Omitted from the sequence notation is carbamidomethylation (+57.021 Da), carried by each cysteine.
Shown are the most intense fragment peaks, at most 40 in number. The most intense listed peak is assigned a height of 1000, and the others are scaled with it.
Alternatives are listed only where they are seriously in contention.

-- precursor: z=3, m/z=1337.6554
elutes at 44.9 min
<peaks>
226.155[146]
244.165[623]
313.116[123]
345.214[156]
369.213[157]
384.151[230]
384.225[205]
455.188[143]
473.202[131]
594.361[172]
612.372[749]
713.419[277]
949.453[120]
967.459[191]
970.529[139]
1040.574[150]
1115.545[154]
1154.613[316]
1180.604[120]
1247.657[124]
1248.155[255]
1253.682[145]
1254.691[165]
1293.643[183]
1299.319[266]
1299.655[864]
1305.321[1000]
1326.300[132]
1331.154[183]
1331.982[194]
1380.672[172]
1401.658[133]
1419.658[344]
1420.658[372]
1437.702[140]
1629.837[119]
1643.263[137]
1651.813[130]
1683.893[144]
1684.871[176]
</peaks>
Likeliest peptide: ENSAAPSPGRPQSAS(+79.97)PAKEEQKSETLVNAQQTPLGTPK (0.70) or ENSAAPSPGRPQS(+79.97)ASPAKEEQKSETLVNAQQTPLGTPK (0.15)
Same sequence; the site is what is uncertain.
From protein: Paralemmin-1 (Palm, Q9Z0P4)
Protein positions: 110-147
Taxon: Mus musculus
Neutral mass: 4009.944 Da
Identified fragments under the best match:
ion	m/z
y_2+	244.165
y_3+	345.214
y_6+	612.372
y_7+	713.419
y_10+	1040.574
y_11+	1154.613
y_12+	1253.682
y_16+	1683.893
y_18++	970.529
y_23++	1247.657
y_24++	1331.154
b_5+	473.202
b_10+	967.459
y_2-H2O+	226.155
y_4-H2O+	384.225
y_6-H2O+	594.361
b_3-H2O+	313.116
b_4-H2O+	384.151
b_5-H2O+	455.188
b_10-H2O+	949.453
b_15-H3PO4+	1419.658
b_22-H3PO4++	1115.545
b_27-NH3++	1420.658
precursor-NH3+++	1331.982
int(TPLG)	369.213
y_23++ M+1	1248.155
y_12+ M+1	1254.691

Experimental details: organism=Mus musculus. Sample details: strain: C57; material: sensorimotor cortex homogenate; treatment: alpha-synuclein preformed fibrils; time: 3 months post-injection; extract: phosphopeptide enrichment (PolyMAC). Enzymatic digestion was performed using trypsin. The fragmentation method was HCD, and the measurements were made on Orbitrap Fusion Lumos.